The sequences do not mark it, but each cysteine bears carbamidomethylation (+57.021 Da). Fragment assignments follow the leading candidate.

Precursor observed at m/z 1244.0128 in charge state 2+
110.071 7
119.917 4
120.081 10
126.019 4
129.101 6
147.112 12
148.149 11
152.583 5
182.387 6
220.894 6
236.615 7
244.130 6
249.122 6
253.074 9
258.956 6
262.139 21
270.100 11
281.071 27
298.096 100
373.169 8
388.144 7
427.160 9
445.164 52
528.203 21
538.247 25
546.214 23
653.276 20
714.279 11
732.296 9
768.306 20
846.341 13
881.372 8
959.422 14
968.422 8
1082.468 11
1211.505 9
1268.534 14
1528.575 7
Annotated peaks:
147.112	y1
262.139	y2
538.247	y4
653.276	y5
768.306	y6
968.422	y8
1082.468	y9
1211.505	y10
1268.534	y11
298.096	b2
445.164	b3
546.214	b4
732.296	b5
846.341	b6
959.422	b7
129.101	y1-18
244.130	y2-18
373.169	y3-18
427.160	b3-18
528.203	b4-18
714.279	b5-18
270.100	a2
249.122	int FT
388.144	int GENS
110.071	imm H
120.081	imm F
Leading candidate: CHFTWNLMEGENSLDDFEDK, probability 99%
Elemental formula: C107H151N27O38S2; Calculated mass: 2486.0155 Da; Mass error: -1.8 ppm; Observed mass: 2486.011 Da; Order not shown by the fragments: C1-H2, M8-E9, S13-L14, F17-E18

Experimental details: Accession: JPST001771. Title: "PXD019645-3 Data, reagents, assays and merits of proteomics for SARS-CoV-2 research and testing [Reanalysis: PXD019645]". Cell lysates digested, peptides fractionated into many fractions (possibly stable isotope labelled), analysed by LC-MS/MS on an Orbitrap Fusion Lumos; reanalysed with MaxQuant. Sample conditions: material: cells. Digest: trypsin. Data acquired on Orbitrap Fusion Lumos.